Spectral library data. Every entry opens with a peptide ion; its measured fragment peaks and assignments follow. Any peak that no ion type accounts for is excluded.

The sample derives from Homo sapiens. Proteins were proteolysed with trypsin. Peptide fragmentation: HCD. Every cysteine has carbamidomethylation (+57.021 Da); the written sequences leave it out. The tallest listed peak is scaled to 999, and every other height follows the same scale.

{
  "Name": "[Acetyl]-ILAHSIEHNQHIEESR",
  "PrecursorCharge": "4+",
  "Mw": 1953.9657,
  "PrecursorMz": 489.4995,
  "msms": [[110.072,723,"Imm-H"],[128.107,999,"a1+"],[156.102,114,"b1+"],[175.119,180,"y1+"],[181.108,102,"int(AH-CO)"],[209.104,346,"int(AH)"],[215.139,143,"int(IE-CO)"],[225.099,125,"int(HS)"],[243.134,95,"int(IE)"],[262.151,755,"y2+"],[269.186,140,"b2+"],[322.189,161,"int(LAH)"],[391.195,207,"y3+"],[467.225,130,"int(HSIE)"],[520.237,584,"y4+"],[539.259,145,"y13+++"],[575.279,104,"y9++"],[633.321,429,"y5+"],[739.849,199,"y12++"],[770.379,358,"y6+"],[880.436,119,"y7-H2O+"],[1012.485,159,"y8+"]]
}
How sure: firm, 99%